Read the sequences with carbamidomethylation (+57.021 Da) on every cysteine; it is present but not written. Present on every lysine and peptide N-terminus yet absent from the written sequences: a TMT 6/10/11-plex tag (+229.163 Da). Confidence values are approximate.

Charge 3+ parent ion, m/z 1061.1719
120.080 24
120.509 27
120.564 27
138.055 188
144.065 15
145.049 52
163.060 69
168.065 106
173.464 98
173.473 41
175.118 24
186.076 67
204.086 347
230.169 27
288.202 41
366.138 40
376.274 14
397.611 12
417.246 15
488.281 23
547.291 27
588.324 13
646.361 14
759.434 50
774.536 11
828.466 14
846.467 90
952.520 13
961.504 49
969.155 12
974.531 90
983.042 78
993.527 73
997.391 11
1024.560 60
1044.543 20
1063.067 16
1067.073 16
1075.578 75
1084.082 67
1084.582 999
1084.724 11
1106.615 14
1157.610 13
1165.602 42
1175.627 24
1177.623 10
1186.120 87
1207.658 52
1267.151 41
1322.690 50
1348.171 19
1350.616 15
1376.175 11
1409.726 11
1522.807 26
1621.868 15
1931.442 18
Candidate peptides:
* NVTVDTLFSGTLAEIR plus an N-glycan near 1216 Da; its composition is open 90%
Precursor neutral mass: 3180.494 Da
Peak annotations: 175.118 is y(1) | 288.202 is y(2) | 417.246 is y(3) | 488.281 is y(4) | 759.434 is y(7) | 846.467 is y(8) | 993.527 is y(9) | 1106.615 is y(10) | 1207.658 is y(11) | 1322.690 is y(12) | 1522.807 is y(14) | 1621.868 is y(15) | 138.055 is HexNAc fragment oxonium | 144.065 is HexNAc fragment oxonium | 168.065 is HexNAc-2H2O oxonium | 186.076 is HexNAc-H2O oxonium | 204.086 is HexNAc oxonium | 366.138 is HexHexNAc oxonium | 983.042 is Y0++ | 1084.582 is Y1++ | 1186.120 is Y2++ | 1267.151 is Y3++ | 1348.171 is Y4++ | 120.080 is immonium F | 230.169 is intact tag

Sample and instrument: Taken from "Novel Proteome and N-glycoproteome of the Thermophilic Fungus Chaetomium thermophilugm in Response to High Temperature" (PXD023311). The sample derives from Thermochaetoides thermophila. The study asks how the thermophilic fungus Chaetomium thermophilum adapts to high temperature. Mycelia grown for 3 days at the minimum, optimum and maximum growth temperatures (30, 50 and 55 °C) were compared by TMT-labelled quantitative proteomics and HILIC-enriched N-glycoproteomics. Recorded for this sample: strain: CGMCC 3.17990; material: mycelium; medium: CCM medium; time: 3 days growth; temperature: 30, 50 and 55 °C mixed in one TMT set; fraction: 10. Enzyme used for proteolysis: trypsin. Which instrument and fragmentation? Q Exactive Plus and HCD.